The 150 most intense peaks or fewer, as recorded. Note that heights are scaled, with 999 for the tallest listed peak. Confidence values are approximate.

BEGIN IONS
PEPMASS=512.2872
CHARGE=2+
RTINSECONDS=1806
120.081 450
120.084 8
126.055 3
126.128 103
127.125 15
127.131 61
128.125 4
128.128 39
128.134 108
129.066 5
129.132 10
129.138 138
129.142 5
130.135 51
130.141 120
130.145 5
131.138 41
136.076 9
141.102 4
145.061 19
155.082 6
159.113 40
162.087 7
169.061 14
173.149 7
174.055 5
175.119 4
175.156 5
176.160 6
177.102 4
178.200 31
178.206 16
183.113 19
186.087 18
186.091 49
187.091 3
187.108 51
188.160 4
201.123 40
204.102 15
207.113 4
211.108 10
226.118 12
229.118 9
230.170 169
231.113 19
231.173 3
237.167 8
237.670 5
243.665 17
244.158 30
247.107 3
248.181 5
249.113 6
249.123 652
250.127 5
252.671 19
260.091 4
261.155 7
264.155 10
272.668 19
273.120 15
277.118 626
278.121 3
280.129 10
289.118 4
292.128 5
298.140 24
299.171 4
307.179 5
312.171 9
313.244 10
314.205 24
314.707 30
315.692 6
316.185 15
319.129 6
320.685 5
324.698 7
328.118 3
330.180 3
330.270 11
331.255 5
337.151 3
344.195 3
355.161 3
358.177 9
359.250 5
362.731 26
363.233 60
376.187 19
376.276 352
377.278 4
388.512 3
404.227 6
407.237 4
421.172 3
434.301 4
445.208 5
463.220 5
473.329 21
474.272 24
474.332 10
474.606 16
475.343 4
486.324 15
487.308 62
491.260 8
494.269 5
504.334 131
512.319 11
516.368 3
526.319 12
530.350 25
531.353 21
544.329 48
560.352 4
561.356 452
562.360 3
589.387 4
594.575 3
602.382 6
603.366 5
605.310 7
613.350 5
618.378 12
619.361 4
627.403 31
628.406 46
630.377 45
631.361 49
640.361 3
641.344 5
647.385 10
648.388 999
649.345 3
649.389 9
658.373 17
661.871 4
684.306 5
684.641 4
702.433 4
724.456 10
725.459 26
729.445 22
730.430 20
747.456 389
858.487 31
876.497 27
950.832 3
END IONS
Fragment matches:
120.081 → immonium F
126.128 → reporter
127.125 → reporter
127.131 → reporter
128.125 → reporter
128.128 → reporter
128.134 → reporter
129.132 → reporter
129.138 → reporter
129.142 → reporter
130.135 → reporter
130.141 → reporter
130.145 → reporter
131.138 → reporter
145.061 → int SG
159.113 → int VS-28
186.087 → int GQ
187.091 → int GQ iso1
187.108 → int VS
201.123 → int EV-28
211.108 → int EV-18
229.118 → int EV
230.170 → intact tag
231.173 → intact tag iso1
249.123 → a2
250.127 → a2 iso1
273.120 → int SGQ
277.118 → b2
278.121 → b2 iso1
315.692 → y4-18^2
316.185 → y4-17^2
324.698 → y4^2
358.177 → b3-18
359.250 → y1-17
376.187 → b3
376.276 → y1
377.278 → y1 iso1
445.208 → b4-18
463.220 → b4
486.324 → y2-18
487.308 → y2-17
504.334 → y2
544.329 → y3-17
561.356 → y3
562.360 → y3 iso1
630.377 → y4-18
631.361 → y4-17
648.388 → y4
649.389 → y4 iso1
729.445 → y5-18
730.430 → y5-17
747.456 → y5
858.487 → y6-18
876.497 → y6
Putative IDs:
1. FEVSGQK(tmt) (confidence 99%)
PTMs: a TMT 6/10/11-plex tag on K7
Formula: C43[13C]4H75N10[15N]O14
Calculated monoisotopic mass: 1022.5600 Da
Mass error: -0.1 ppm
Backbone bonds with an ion: 6 of 6
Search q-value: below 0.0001
Source protein: 1-acyl-sn-glycerol-3-phosphate acyltransferase beta (Agpat2, Q8K3K7)
Position in protein: 78-84

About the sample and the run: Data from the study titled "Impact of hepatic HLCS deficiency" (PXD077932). Sample origin: Mus musculus. Sample details: run type: fraction series; material: liver; genotype: Hlcs floxed; time: 24 h fasted; tmt mix: eGFP-injected control and iCre-injected Hlcs liver knockout; fraction: 23. Peptides were produced with trypsin as the protease. Mass spectrometer Orbitrap Fusion Lumos, fragmentation HCD.